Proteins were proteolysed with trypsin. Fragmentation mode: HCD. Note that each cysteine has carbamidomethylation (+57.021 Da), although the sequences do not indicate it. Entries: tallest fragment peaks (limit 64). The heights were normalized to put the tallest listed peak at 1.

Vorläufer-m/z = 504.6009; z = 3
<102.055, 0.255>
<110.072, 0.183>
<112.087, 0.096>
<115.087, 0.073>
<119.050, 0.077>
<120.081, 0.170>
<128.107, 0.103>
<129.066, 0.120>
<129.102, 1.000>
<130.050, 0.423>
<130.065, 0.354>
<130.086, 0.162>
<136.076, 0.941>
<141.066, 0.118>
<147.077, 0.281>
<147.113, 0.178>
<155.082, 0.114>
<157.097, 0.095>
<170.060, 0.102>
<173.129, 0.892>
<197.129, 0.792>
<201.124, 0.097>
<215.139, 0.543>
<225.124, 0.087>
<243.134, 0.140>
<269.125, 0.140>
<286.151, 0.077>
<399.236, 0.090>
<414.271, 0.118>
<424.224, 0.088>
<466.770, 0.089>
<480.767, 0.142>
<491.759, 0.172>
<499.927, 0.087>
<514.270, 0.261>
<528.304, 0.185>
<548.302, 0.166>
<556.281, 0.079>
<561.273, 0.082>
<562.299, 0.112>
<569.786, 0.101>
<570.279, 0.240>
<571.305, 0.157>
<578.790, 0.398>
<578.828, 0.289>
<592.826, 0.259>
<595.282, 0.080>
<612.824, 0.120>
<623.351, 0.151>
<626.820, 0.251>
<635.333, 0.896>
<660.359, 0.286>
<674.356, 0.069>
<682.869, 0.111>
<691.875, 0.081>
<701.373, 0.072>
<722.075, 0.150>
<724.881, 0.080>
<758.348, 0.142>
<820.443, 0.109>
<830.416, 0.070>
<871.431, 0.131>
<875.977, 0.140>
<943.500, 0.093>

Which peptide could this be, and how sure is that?
ELLERLYREYQ (confidence 99%)

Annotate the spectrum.
136.076 -> Imm-Y | 635.333 -> y9^2+ | 215.139 -> a2 | 130.050 -> y1-NH3 | 578.790 -> y8^2+ | 147.077 -> y1 | 514.270 -> y7^2+ | 592.826 -> b9-H2O^2+ | 102.055 -> a1 | 626.820 -> y9-NH3^2+ | 570.279 -> y8-NH3^2+ | 528.304 -> b8-H2O^2+ | 623.351 -> b5-H2O | 758.348 -> y5 | 243.134 -> b2 | 871.431 -> y6 | 129.066 -> y1-H2O | 562.299 -> int(ERLY) | 682.869 -> y10-H2O^2+ | 569.786 -> y8-H2O^2+ | 112.087 -> Imm-R-NH3 | 399.236 -> int(LER) | 225.124 -> b2-H2O | 691.875 -> y10^2+ | 595.282 -> y4 | 286.151 -> int(ER) | 674.356 -> b10-H2O^2+

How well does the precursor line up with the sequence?
The m/z calculates to 504.5999, so the error is +1.9 ppm.

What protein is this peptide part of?
Adenosine deaminase (Ada, P03958), residues 342 to 352.

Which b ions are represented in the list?
b2.

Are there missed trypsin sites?
2 altogether: after R5 and R8.